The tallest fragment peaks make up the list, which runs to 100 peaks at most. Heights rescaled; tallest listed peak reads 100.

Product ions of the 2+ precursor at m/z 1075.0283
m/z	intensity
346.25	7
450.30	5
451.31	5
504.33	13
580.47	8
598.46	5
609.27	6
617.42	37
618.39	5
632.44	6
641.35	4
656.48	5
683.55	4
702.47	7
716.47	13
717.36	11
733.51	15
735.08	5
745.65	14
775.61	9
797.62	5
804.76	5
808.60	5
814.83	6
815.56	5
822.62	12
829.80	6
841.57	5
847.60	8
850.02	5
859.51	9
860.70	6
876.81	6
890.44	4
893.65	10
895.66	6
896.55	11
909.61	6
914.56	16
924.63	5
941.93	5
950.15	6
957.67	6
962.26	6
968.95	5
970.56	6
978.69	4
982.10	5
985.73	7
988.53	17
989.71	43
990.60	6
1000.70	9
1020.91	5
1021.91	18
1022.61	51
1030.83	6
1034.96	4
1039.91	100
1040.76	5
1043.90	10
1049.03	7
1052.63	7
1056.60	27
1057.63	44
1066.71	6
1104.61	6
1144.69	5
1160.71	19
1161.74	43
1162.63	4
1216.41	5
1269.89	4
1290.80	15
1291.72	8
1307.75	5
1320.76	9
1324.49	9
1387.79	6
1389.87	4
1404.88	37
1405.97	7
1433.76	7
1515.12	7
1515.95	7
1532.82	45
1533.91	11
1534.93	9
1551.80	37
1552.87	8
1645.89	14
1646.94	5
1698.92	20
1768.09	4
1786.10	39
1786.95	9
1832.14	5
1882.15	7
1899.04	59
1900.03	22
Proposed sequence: HIISFFNEGDC[+57.0215]LVLNNTR (prob. 99%)
Molecular formula: C94H145N27O29S | Mass error: -0.1 ppm | Intensity explained: 53% | Bond coverage: 13 of 17 | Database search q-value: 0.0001 | Protein: S-adenosylmethionine:tRNA ribosyltransferase-isomerase (queA, O32054) | Position in protein: 45-62 | Order not fixed by the main ion series: H1-I2, N15-R18
Interpreted peaks: y4 504.33, y5 617.42, y6 716.47, y7 829.80, y8 989.71, y9 1104.61, y10 1161.74, y11 1290.80, y12 1404.88, y13 1551.80, y14 1698.92, y14²⁺ 850.02, y15 1786.10, y15²⁺ 893.65, y16 1899.04, y16²⁺ 950.15, b5 598.46, b6 745.65, b7 859.51, b8 988.53, b10 1160.71, b11 1320.76, b12 1433.76, b13 1532.82, b14 1645.89, y10-NH3 1144.69, y12-NH3 1387.79, y16-NH3 1882.15, b3-H2O 346.25, b5-H2O 580.47, b7-H2O 841.57, b8-H2O 970.56, y5 iso1 618.39, b7 iso1 860.70, y8 iso1 990.60, y10 iso1 1162.63, y11 iso1 1291.72, y12 iso1 1405.97, b13 iso1 1533.91, y13 iso1 1552.87, b14 iso1 1646.94, y15 iso1 1786.95, y16 iso1 1900.03

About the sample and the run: The origin of the sample is Bacillus subtilis subsp. subtilis str. 168. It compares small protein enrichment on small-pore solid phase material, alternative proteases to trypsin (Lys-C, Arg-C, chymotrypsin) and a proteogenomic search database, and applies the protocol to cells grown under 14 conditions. Conditions of this sample: strain: 168 trp+; material: cells; extract: trypsin digest; method: LTQ Orbitrap Elite, CID. Protein digestion was performed with trypsin. For these spectra the fragmentation method was CID. Fragment masses are of low resolution, good to about 0.5 m/z.